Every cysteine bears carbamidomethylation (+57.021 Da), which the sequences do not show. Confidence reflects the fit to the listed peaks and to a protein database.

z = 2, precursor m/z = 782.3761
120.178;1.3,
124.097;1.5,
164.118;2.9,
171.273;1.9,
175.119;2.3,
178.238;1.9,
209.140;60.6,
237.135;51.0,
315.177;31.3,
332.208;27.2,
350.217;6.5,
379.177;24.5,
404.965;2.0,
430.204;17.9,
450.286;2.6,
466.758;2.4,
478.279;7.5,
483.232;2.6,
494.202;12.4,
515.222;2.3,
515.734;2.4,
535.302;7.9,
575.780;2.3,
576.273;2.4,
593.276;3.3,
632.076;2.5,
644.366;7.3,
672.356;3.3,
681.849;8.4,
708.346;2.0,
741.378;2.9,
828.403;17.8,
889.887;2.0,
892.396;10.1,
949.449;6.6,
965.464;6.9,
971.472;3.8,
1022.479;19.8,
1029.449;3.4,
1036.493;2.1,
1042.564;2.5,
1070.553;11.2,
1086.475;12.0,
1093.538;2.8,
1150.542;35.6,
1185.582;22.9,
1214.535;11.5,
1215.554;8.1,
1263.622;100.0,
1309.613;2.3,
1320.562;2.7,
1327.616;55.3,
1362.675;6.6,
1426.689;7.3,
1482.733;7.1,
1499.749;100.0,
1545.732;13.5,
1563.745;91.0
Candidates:
1) HVLGAGHGNQVN[+0.9840]GM[+15.9949]R [very high]
Modified residues: deamidation on N12 and oxidation on M14 | Chemical formula: C63H102N24O21S | Theoretical neutral mass: 1562.7372 Da | Error: +0.3 ppm | Matched intensity: 75% | Cleavages seen: 10 of 14 | Taxon: Trichoplusia ni | Measured neutral mass: 1562.738 Da | Residues whose order the peaks leave open: G4-A5, G8-Q10, G13-M14
Annotation:
1263.622 → y13-CH4SO
1563.745 → precursor
209.140 → a2
1327.616 → y13
237.135 → b2
1150.542 → y12-CH4SO
315.177 → y3-CH4SO
332.208 → b3-H2O
379.177 → y3
1185.582 → b12
1022.479 → y10-CH4SO
430.204 → y4-CH4SO
494.202 → y4
1086.475 → y10
1214.535 → y12
1070.553 → b11
892.396 → y8
535.302 → b6
478.279 → b5
644.366 → a7
1426.689 → y14
350.217 → b3
971.472 → b10
1029.449 → y9
593.276 → y5
672.356 → b7
450.286 → a5
483.232 → y9-CH4SO++
175.119 → y1
515.222 → y9++

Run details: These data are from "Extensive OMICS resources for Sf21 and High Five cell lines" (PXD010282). Species in the dataset: Spodoptera frugiperda and Trichoplusia ni. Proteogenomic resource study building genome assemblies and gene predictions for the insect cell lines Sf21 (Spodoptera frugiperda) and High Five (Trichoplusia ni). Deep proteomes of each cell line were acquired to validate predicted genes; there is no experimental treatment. Sample details: strain: High Five; material: cells; extract: tryptic peptides, high pH reversed-phase prefractionated; method: MaxQuant Andromeda peak list, HCD FTMS. Proteins were digested with trypsin. Note that fragments of known charge are reported as if singly charged.